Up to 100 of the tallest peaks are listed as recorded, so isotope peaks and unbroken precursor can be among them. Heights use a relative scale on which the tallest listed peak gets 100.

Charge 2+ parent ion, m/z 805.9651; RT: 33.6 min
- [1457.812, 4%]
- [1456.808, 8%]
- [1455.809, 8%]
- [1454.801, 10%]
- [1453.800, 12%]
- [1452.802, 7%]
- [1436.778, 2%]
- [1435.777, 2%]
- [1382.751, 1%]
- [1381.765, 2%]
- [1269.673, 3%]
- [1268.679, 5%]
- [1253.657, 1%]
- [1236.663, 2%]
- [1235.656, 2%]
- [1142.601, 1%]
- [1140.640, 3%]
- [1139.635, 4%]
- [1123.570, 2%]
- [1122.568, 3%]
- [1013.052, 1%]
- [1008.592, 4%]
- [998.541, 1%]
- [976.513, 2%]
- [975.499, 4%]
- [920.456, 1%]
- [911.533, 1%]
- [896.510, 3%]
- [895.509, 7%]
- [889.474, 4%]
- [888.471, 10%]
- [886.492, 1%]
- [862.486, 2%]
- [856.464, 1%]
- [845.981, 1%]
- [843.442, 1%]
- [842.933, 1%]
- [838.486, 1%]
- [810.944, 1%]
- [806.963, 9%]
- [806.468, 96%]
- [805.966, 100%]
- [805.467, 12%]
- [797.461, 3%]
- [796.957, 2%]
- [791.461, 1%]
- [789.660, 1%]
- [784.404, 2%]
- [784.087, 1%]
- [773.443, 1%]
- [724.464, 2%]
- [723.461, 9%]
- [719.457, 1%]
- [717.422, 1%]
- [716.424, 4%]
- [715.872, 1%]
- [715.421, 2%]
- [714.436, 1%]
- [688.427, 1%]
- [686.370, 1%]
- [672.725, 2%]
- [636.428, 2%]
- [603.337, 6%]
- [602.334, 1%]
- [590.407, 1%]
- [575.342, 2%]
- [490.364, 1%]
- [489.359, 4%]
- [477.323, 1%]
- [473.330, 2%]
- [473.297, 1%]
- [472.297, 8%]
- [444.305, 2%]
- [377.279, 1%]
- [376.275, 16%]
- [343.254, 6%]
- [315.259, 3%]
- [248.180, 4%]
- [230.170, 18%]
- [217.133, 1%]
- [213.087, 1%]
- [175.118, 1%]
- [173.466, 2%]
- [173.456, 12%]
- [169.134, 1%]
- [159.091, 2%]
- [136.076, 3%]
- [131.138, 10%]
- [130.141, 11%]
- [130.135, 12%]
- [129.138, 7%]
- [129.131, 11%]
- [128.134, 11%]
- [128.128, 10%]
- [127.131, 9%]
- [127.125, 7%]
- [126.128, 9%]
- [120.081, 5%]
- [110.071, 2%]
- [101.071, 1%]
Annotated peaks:
120.081 imm. F
126.128 reporter ion
127.125 reporter ion
127.131 reporter ion
128.128 reporter ion
128.134 reporter ion
129.131 reporter ion
129.138 reporter ion
130.135 reporter ion
130.141 reporter ion
131.138 reporter ion
230.170 cleaved tag
315.259 a1
343.254 b1
376.275 y1
377.279 y1 M+1
444.305 a2
472.297 b2
473.297 b2 M+1
489.359 y2
490.364 y2 M+1
575.342 a3
603.337 b3
636.428 y3
688.427 a4
716.424 b4
717.422 b4 M+1
723.461 y4
724.464 y4 M+1
773.443 b5
796.957 precursor-H2O++
797.461 precursor-H2O++ M+1
805.966 precursor++
806.468 precursor++ M+1
806.963 precursor++ M+2
838.486 y5
888.471 b6
889.474 b6 M+1
895.509 y6
896.510 y6 M+1
975.499 b7
1008.592 y7
1122.568 b8
1123.570 b8 M+1
1139.635 y8
1140.640 y8 M+1
1235.656 b9
1236.663 b9 M+1
1268.679 y9
1269.673 y9 M+1
ID: [TMT6plex]-LEMLGDSFLK[TMT6plex], confident, 99%
PTMs: a TMT 6/10/11-plex tag on the N-terminus and a TMT 6/10/11-plex tag on K10; Monoisotopic mass: 1609.9155 Da; Mass error: +0.1 ppm; Bond coverage: 9 of 9; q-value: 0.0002; From protein: Endoribonuclease Dicer (DICER1, Q9UPY3); Protein positions: 1315-1324; Protein's organism: Homo sapiens; Neutral mass: 1609.916 Da

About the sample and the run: The sample was taken from Homo sapiens. Sample details: material: sperm from semen; clinical group: normal. Digestion enzyme: trypsin. Instrument = Orbitrap Fusion; fragmentation = HCD.